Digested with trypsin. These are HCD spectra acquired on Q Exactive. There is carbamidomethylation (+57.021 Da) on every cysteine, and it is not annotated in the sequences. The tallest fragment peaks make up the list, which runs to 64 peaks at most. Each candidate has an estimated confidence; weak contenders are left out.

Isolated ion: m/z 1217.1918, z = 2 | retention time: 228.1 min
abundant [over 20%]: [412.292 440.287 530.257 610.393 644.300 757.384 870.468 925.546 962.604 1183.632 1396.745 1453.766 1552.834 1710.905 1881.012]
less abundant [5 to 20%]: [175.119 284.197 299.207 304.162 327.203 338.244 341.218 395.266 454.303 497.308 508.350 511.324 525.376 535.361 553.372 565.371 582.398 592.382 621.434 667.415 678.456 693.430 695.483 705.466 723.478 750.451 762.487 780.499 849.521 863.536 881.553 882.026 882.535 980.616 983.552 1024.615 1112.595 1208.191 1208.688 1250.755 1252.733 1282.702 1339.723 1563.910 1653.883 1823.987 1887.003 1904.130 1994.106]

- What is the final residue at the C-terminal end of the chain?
  Arginine [R].

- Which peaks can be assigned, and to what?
  y1: 175.119
GLL internal: 284.197
a4: 299.207
y2: 304.162
b4: 327.203
LLN internal: 341.218
a5: 412.292
b5: 440.287
ILLN internal: 454.303
a6: 525.376
y4: 530.257
b6-H2O: 535.361
b6: 553.372
a7: 582.398
b7-H2O: 592.382
b7: 610.393
y5: 644.300
a8: 695.483
b8-H2O: 705.466
b8: 723.478
y6: 757.384
b9-H2O: 762.487
b9: 780.499
b10-H2O: 863.536
y7: 870.468
b10: 881.553
b11-H2O: 962.604
b11: 980.616
y8: 983.552
y9: 1112.595
y10: 1183.632
precursor-H2O²⁺: 1208.191
precursor-NH3²⁺: 1208.688
b15: 1250.755
y11: 1282.702
y12: 1339.723
y13: 1396.745
y14: 1453.766
y15: 1552.834
b18: 1563.910
y16: 1653.883
y17: 1710.905
y18: 1823.987
y19: 1881.012
b21: 1904.130
y20: 1994.106

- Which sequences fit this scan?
  IGVGLLGLGTVGGGVAEILLNPEER 99%

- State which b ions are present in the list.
  b4, b5, b6, b7, b8, b9, b10, b11, b15, b18 and b21.

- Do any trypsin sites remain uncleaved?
  The peptide contains none.

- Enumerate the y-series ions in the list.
  y1, y2, y4, y5, y6, y7, y8, y9, y10, y11, y12, y13, y14, y15, y16, y17, y18, y19 and y20.